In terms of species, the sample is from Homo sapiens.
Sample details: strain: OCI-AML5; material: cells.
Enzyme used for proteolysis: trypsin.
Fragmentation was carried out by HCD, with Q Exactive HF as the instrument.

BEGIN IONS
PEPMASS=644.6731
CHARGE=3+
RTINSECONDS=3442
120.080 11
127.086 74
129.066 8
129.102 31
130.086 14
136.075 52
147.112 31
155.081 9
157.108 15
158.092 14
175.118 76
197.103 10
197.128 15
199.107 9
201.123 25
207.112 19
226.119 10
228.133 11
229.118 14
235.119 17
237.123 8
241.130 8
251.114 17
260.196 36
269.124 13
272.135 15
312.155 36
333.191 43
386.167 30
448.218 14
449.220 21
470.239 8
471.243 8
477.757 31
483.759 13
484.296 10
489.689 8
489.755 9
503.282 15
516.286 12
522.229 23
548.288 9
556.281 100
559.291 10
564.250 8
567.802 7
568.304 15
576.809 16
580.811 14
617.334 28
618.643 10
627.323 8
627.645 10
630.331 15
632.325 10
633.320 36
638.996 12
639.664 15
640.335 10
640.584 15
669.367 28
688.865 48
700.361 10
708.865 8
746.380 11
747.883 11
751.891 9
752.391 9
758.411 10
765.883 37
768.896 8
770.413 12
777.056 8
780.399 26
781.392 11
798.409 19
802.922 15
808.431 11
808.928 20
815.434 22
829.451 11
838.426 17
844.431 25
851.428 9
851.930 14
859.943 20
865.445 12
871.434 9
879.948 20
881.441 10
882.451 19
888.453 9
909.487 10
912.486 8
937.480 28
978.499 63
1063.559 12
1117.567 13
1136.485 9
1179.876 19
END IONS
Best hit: [+57.0215]-RNLDIERPTYTNLNR
Posterior probability: 0.65
Neutral mass: 1930.997 Da
Assigned peaks: imm Y = 136.075 | y1-H2O = 157.108 | y1-NH3 = 158.092 | y1 = 175.118 | int. PT = 199.107 | int. LD-CO = 201.123 | int. NL = 228.133 | int. LD = 229.118 | y2-NH3 = 272.135 | int. LDIE = 471.243 | b7²⁺ = 477.757 | y8²⁺ = 489.755 | y4 = 516.286 | b4 = 556.281 | y9-NH3²⁺ = 559.291 | y9²⁺ = 567.802 | b9²⁺ = 576.809 | y5 = 617.334 | y10²⁺ = 632.325 | prec-NH3³⁺ = 638.996 | b5 = 669.367 | y11²⁺ = 688.865 | b11²⁺ = 708.865 | y12²⁺ = 746.380 | b12²⁺ = 765.883 | a6 = 770.413 | y6 = 780.399 | b6 = 798.409 | y13²⁺ = 802.922 | y14-NH3²⁺ = 851.428 | y14-NH3²⁺+i = 851.930 | y14²⁺ = 859.943 | y7 = 881.441 | b7-NH3 = 937.480 | y8 = 978.499 | y9-NH3 = 1117.567